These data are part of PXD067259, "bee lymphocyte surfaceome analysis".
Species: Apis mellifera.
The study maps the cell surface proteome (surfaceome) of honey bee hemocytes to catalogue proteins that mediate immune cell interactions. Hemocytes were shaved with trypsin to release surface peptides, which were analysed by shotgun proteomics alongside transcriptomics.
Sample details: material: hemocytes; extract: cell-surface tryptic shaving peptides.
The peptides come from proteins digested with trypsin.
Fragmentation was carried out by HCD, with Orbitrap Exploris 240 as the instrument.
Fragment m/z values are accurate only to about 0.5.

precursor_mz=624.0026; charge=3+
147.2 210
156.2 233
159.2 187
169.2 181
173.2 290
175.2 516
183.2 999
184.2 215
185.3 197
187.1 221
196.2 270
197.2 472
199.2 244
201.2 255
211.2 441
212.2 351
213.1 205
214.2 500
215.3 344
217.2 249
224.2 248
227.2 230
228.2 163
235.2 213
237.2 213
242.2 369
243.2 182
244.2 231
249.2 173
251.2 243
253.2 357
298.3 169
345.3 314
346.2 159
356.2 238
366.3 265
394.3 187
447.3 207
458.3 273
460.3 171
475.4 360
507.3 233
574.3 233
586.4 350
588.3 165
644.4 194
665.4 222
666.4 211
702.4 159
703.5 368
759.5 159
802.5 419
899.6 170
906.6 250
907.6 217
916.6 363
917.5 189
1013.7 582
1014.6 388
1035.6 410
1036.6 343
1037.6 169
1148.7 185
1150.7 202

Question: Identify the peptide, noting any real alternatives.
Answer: QLLHVEHPNSEQIVAR
Estimated confidence: firm

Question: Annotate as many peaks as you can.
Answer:
- 1013.7: y9
- 175.2: y1
- 214.2: a2
- 802.5: y7
- 1014.6: y9 13C
- 242.2: b2
- 703.5: b6-NH3
- 916.6: y8
- 586.4: y5
- 345.3: y3
- 173.2: y3++
- 458.3: y4
- 224.2: b2-H2O
- 507.3: y9++
- 1150.7: y10
- 917.5: y8 13C
- 702.4: b6-H2O